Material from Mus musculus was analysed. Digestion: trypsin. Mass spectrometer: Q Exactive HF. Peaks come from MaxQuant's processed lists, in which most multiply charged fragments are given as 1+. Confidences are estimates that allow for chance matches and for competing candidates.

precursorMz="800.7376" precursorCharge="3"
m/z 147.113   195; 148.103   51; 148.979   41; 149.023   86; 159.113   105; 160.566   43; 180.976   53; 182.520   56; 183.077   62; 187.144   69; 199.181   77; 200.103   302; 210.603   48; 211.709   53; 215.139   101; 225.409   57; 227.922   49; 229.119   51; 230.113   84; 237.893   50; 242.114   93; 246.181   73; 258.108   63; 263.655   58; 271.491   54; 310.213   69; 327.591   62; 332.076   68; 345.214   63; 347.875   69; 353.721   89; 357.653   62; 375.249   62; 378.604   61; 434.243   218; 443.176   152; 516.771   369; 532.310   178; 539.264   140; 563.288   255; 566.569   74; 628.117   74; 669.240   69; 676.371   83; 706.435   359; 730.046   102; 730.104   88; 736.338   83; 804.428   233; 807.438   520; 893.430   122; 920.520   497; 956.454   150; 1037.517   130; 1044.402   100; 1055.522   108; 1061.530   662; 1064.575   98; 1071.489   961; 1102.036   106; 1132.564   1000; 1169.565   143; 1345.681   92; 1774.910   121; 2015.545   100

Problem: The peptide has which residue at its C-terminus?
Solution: The residue is lysine (K).

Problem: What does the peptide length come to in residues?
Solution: Length: 22 residues.

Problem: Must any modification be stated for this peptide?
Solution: No, none to report.

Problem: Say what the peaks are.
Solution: 147.113 y1, 187.144 a2, 215.139 b2, 246.181 y2, 310.213 b3-H2O, 434.243 y4, 443.176 int PTED, 563.288 y5, 676.371 y6, 804.428 y7, 956.454 b9, 1037.517 b10-H2O, 1055.522 b10, 1061.530 y9, 1132.564 y10, 1169.565 b11, 1345.681 y12

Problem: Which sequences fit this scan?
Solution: {"ITLEGPTEDVNVAQEQIEGMVK": "secure"}

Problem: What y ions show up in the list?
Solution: y1, y2, y4, y5, y6, y7, y9, y10 and y12.

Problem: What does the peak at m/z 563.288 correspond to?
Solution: The peak at m/z 563.288 belongs to y5, i.e. the last 5 residues (EGMVK), charge 1+.